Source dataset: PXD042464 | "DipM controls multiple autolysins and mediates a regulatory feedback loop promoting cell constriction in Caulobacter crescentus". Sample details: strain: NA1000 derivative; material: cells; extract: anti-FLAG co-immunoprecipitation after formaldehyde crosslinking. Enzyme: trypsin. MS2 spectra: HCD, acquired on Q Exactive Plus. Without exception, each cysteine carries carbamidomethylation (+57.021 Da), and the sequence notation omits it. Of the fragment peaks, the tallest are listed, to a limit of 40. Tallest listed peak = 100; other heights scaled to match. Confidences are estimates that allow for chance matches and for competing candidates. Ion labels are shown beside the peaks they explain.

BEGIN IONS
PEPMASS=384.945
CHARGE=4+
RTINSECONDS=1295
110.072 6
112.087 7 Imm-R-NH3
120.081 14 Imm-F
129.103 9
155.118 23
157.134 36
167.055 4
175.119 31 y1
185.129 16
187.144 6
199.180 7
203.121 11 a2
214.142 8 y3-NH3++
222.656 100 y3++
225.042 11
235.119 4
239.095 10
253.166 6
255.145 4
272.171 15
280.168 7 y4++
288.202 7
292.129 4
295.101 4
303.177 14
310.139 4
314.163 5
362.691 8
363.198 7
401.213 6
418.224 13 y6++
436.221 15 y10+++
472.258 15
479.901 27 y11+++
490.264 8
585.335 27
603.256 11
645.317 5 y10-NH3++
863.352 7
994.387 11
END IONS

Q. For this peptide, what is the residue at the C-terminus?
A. That is arginine (R).

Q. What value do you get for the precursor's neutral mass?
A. 1535.751 Da, calculated as (m/z − 1.00728) × 4.

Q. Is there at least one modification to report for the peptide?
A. Negative.

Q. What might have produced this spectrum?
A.
* VMAREDFEDLRR [0.99]

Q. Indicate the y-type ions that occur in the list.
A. y1, y3, y4, y6, y10 and y11.

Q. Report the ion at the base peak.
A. What appears at m/z 222.656 is y3++, namely the last 3 residues (LRR), charge 2+.